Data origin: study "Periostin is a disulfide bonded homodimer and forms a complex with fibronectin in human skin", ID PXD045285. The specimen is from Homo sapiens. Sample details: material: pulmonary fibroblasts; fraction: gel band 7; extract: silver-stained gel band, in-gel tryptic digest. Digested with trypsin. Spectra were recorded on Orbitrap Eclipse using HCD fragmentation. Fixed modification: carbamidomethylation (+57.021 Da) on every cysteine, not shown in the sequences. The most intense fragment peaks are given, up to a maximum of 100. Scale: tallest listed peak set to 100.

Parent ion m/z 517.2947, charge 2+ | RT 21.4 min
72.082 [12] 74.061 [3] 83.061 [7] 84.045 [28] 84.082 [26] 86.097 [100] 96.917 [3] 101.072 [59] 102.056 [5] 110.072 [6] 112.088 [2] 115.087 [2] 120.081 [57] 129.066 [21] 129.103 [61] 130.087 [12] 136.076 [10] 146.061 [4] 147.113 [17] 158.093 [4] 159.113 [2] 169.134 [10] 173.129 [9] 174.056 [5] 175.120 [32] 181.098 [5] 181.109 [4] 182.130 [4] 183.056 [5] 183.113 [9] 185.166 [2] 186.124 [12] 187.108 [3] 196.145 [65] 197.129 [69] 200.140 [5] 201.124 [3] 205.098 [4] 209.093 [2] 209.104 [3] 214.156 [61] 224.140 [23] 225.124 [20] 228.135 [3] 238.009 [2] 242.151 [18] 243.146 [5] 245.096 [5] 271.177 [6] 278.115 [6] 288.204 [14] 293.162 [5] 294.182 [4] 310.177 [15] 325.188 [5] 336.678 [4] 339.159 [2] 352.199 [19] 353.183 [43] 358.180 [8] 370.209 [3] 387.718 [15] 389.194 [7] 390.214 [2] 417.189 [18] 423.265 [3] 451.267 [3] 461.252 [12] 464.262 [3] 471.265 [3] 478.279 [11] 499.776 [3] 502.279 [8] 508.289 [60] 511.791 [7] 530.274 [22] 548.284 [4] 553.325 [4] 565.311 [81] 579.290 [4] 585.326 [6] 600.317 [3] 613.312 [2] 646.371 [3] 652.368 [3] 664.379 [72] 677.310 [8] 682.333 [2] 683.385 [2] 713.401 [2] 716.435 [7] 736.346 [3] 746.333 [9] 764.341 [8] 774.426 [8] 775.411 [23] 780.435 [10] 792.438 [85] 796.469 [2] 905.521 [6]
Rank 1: QLQNKQFK 0.98
Mods: none; Precursor error: +3.1 ppm; Explained intensity: 53%; Bonds covered: 5 of 7; Source protein: Apoptotic protease-activating factor 1 (APAF1, O14727); Location: 344-351; Neutral mass: 1032.575 Da; Residues whose order the peaks leave open: N4-Q6
Peak identities: imm(Q-NH3) = 84.045, imm(K-NH3) = 84.082, imm(L/I) = 86.097, a1 = 101.072, imm(F) = 120.081, y1-H2O = 129.103, y1-NH3 = 130.087, y1 = 147.113, a2 = 214.156, b2-H2O = 224.140, b2-NH3 = 225.124, b2 = 242.151, internal NK = 243.146, y2 = 294.182, b3-H2O = 352.199, b3-NH3 = 353.183, b3 = 370.209, precursor-H2O++ = 508.289, y5 = 664.379, y6-NH3 = 775.411, y6 = 792.438, y7 = 905.521